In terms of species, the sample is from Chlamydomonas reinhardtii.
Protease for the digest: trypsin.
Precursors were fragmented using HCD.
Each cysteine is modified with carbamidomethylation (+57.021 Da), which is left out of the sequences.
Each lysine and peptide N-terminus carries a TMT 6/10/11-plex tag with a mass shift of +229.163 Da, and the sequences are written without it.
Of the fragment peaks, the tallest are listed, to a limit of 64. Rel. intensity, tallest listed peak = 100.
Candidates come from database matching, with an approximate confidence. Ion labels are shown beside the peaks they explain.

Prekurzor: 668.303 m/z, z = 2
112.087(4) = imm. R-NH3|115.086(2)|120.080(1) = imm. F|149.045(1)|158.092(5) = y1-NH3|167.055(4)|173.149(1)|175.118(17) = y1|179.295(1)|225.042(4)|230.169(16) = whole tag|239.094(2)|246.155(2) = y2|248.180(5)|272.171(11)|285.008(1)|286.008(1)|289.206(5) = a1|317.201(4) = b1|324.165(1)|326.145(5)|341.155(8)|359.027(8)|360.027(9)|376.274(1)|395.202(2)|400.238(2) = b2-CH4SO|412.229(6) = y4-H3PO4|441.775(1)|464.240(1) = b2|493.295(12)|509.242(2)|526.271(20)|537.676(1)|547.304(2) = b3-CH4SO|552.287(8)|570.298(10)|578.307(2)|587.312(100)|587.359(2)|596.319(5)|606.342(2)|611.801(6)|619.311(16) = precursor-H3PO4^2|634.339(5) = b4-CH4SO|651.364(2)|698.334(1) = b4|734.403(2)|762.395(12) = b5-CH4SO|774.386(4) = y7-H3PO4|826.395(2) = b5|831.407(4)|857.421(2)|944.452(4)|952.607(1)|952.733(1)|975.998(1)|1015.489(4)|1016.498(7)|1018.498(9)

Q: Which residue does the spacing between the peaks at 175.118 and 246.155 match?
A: The two peaks differ by 71.037; this matches alanine (A), residue mass 71.037.

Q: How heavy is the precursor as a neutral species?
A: 1334.591 Da [(m/z − 1.00728) × 2].

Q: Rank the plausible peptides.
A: SM(+15.99)FSQPS(+79.97)AR
ID confidence: almost certain